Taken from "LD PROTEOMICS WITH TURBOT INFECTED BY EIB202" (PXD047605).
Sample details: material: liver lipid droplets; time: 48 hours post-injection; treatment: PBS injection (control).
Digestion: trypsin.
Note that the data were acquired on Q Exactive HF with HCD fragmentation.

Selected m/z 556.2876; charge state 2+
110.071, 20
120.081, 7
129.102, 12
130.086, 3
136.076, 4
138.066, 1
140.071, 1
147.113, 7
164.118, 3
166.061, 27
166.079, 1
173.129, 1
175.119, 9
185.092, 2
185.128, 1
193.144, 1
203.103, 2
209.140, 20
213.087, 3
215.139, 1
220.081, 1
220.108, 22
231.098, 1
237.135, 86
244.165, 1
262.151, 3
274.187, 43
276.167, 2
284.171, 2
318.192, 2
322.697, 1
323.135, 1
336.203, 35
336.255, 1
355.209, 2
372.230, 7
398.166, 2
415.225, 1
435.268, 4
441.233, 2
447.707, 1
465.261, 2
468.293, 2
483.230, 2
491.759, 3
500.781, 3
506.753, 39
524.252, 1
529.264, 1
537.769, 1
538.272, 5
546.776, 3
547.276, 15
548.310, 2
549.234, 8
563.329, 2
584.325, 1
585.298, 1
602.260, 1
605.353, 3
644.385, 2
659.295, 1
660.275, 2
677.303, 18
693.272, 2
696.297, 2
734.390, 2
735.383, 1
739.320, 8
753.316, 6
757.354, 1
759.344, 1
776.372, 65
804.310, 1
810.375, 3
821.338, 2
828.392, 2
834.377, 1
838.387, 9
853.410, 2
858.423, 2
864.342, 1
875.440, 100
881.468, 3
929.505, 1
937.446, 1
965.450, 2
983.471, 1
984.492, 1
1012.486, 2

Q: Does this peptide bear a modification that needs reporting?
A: Yes. To be listed: carbamidomethylation on C6.

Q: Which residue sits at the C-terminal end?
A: Arginine (R)

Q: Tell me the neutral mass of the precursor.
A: In daltons, 1110.561, from (m/z − 1.00728) × 2.

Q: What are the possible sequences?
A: VHVVQC[Carbamidomethyl]DVR (prob. 0.99)

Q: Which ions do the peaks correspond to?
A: 175.12 = y1+ +R | 274.19 = y2+ +V | 677.30 = y5+ +QC[Carbamidomethyl]D | 776.37 = y6+ +V | 875.44 = y7+ +V | 506.75 = y8++ +H | 237.14 = b2+ +VH | 336.20 = b3+ +V | 435.27 = b4+ +V | 563.33 = b5+ +Q | 838.39 = b7+ +C[Carbamidomethyl]D | 937.45 = b8+ +V | 659.30 = y5-H2O+ | 660.28 = y5-NH3+ | 759.34 = y6-NH3+ | 318.19 = b3-H2O+ | 209.14 = a2+ | 547.28 = prec-H2O++ | 110.07 = imm. H

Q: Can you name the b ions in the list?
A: b2, b3, b4, b5, b7 and b8.

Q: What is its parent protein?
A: 2,4-dienoyl CoA reductase 1, mitochondrial (decr1, A0A8D3CHR9), residues 110 to 118.